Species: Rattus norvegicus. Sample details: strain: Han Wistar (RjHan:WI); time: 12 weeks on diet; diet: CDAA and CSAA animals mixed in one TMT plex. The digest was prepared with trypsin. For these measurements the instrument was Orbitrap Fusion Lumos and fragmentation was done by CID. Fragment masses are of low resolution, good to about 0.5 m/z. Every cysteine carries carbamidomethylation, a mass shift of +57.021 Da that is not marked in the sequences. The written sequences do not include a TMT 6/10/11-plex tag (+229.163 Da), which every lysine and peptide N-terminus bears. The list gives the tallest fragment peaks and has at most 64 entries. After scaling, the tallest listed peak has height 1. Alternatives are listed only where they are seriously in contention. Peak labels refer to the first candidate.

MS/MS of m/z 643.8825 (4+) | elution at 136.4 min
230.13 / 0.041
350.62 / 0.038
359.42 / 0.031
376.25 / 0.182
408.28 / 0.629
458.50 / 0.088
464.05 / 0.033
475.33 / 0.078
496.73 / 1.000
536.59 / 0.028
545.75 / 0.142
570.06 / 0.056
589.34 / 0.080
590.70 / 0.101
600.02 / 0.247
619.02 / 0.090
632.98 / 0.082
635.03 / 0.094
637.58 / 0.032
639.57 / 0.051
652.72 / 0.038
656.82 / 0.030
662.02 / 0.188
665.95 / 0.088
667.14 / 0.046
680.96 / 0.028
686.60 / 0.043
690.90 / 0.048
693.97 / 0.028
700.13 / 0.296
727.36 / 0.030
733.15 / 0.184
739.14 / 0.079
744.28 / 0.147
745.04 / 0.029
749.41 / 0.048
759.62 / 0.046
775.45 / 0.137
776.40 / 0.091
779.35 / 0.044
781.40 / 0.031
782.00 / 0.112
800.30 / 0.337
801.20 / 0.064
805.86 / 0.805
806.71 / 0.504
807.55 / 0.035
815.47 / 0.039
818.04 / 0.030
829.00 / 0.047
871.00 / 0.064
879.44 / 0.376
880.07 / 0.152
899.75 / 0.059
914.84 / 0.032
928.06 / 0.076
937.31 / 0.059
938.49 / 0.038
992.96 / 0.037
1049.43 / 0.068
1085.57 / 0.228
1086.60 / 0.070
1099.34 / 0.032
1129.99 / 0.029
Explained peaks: 376.25 y1, 475.33 y2, 589.34 y3, 775.45 y5, 1085.57 y7, 779.35 y9(2+), 829.00 y10(2+), 879.44 y11(2+), 815.47 b3, 408.28 b3(2+), 496.73 b7(3+), 818.04 b8(2+), 545.75 b8(3+), 600.02 b9(3+), 662.02 b11(3+), 700.13 b12(3+), 1099.34 b13(2+), 733.15 b13(3+), 619.02 b10(3+) or y12-H2O(3+), 744.28 y13(3+) or b7(2+), 1086.60 y7 iso1
Top hit: IKDTVKDFYGENVK - confident, 99%
Modifications: only the fixed ones | Formula: C107[13C]16H198N22[15N]4O32 | Precursor error: -2.9 ppm | Share of listed intensity explained: 53% | Source protein: Aldehyde dehydrogenase family 3 member A2 (Aldh3a2, P30839) | Residues: 261-274 | Observed mass: 2571.501 Da